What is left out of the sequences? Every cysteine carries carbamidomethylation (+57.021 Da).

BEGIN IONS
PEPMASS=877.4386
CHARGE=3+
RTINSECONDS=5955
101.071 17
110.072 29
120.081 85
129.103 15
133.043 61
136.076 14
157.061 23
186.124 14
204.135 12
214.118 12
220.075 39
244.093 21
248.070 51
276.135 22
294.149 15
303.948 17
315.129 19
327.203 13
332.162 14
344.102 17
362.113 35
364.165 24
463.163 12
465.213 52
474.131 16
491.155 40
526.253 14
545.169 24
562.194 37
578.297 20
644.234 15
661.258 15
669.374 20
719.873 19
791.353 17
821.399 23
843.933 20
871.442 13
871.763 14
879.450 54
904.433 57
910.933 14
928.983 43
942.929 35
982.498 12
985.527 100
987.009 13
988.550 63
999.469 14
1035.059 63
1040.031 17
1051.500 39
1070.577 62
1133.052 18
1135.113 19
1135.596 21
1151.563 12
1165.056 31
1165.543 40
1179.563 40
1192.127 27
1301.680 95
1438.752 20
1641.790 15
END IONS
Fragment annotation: [(204.14, "y_2"), (364.17, "y_3"), (465.21, "y_4"), (578.30, "y_5"), (988.55, "y_9"), (1301.68, "y_12"), (1438.75, "y_13"), (719.87, "y_13++"), (843.93, "y_15++"), (879.45, "y_16++"), (928.98, "y_17++"), (985.53, "y_18++"), (1035.06, "y_19++"), (1070.58, "y_20++"), (1192.13, "y_22++"), (248.07, "b_2"), (362.11, "b_3"), (491.16, "b_4"), (562.19, "b_5"), (661.26, "b_6"), (129.10, "y_1-H2O"), (186.12, "y_2-H2O"), (344.10, "b_3-H2O"), (474.13, "b_4-NH3"), (545.17, "b_5-NH3"), (644.23, "b_6-NH3"), (133.04, "a_1"), (220.08, "a_2"), (463.16, "a_4"), (871.44, "precursor-H2O+++"), (871.76, "precursor-NH3+++"), (244.09, "int. NE"), (315.13, "int. NEA"), (110.07, "H immonium"), (120.08, "F immonium")]
Proposed peptides:
#1 CSNEAVLVATFHPTDPSLLITCGK: 99%
Modified residues: only the fixed ones
Elemental formula: C114H184N30O37S2
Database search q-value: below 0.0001
Protein match: Echinoderm microtubule-associated protein-like 2 (Eml2, Q7TNG5)
Location: 203-226
Taxon: Mus musculus
Likely also present: FRCPETLFQPSFIGMESAGIHETTYNSIM[Oxidation]K (4+), giving y_2 294.15, b_6 791.35, b_7 904.43, b_8 1051.50, b_9 1179.56

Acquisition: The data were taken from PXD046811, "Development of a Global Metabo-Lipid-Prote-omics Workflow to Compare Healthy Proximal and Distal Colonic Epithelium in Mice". The sample comes from Mus musculus. Conditions of this sample: genotype: wild type; health: healthy. Digestion was done with trypsin. Instrument: Q Exactive HF-X, HCD.